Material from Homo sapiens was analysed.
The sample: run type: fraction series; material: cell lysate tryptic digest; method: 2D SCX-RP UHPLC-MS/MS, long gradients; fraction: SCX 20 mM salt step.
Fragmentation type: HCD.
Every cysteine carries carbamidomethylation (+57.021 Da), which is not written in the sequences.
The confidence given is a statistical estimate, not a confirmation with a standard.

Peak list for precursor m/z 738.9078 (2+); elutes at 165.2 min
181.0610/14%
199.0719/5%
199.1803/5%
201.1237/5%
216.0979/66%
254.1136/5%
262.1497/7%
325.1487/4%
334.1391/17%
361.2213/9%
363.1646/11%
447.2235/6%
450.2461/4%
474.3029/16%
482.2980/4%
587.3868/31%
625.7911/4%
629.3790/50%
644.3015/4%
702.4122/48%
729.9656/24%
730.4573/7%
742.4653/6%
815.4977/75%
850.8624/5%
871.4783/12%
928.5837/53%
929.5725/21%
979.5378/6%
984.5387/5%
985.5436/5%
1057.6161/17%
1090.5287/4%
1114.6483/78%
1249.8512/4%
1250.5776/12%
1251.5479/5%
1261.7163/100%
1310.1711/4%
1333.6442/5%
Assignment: SQFGQ[Deamidated]ILDILVSR
How sure: 0.99
Monoisotopic mass: 1475.7984 Da
Error: +1.8 ppm
Explained intensity: 71%
Bonds covered: 10 of 12
Organism: Homo sapiens
Observed mass: 1475.801 Da
Order not fixed by the main ion series: S1-Q2, S12-R13
Fragment ions:
181.0610/14% "?"
199.0719/5% "b2-NH3"
199.1803/5% "?"
201.1237/5% "?"
216.0979/66% "b2"
254.1136/5% "?"
262.1497/7% "y2"
325.1487/4% "?"
334.1391/17% "int FGQ[Deamidated]"
361.2213/9% "y3"
363.1646/11% "b3"
447.2235/6% "int FGQ[Deamidated]I"
450.2461/4% "?"
474.3029/16% "y4"
482.2980/4% "?"
587.3868/31% "y5"
625.7911/4% "?"
629.3790/50% "?"
644.3015/4% "b6-H2O"
702.4122/48% "y6"
729.9656/24% "?"
730.4573/7% "?"
742.4653/6% "?"
815.4977/75% "y7"
850.8624/5% "?"
871.4783/12% "?"
928.5837/53% "y8"
929.5725/21% "?"
979.5378/6% "?"
984.5387/5% "?"
985.5436/5% "?"
1057.6161/17% "y9"
1090.5287/4% "?"
1114.6483/78% "y10"
1249.8512/4% "?"
1250.5776/12% "?"
1251.5479/5% "?"
1261.7163/100% "y11"
1310.1711/4% "?"
1333.6442/5% "?"